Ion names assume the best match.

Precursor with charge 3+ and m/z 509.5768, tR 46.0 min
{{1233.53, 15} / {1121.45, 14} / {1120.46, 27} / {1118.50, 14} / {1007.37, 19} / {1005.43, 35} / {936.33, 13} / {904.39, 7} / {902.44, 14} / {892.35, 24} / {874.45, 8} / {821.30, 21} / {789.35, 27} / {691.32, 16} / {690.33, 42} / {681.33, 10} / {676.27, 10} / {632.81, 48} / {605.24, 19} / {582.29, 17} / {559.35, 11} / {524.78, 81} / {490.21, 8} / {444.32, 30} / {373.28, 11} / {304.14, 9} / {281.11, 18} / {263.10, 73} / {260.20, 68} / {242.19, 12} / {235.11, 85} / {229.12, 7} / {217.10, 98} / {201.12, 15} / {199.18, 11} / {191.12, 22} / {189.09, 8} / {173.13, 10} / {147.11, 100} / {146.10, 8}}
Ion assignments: 147.11 -> y1; 260.20 -> y2; 373.28 -> y3; 444.32 -> y4; 559.35 -> y5; 524.78 -> y9++; 582.29 -> y10++; 632.81 -> y11++; 690.33 -> y12++; 263.10 -> b2; 242.19 -> y2-H2O; 681.33 -> y12-H2O++; 235.11 -> a2; 490.21 -> internal N[Deamidated]MRS
Leading candidate: FDTN[Deamidated]MRSDDALLK, 0.99
PTMs: deamidation on N4; Calculated monoisotopic mass: 1525.7083 Da; Mass error: +0.2 ppm; Matched intensity: 55%; Bonds covered: 9 of 12; Neutral mass: 1525.709 Da; Order not shown by the fragments: M5-D8

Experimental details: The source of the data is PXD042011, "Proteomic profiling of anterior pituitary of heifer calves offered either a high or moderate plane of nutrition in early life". Organism(s): Bos taurus. Experimental condition: material: anterior pituitary; time: 21 weeks of age. Digestion enzyme: trypsin. Run on Q Exactive HF, fragmented with HCD.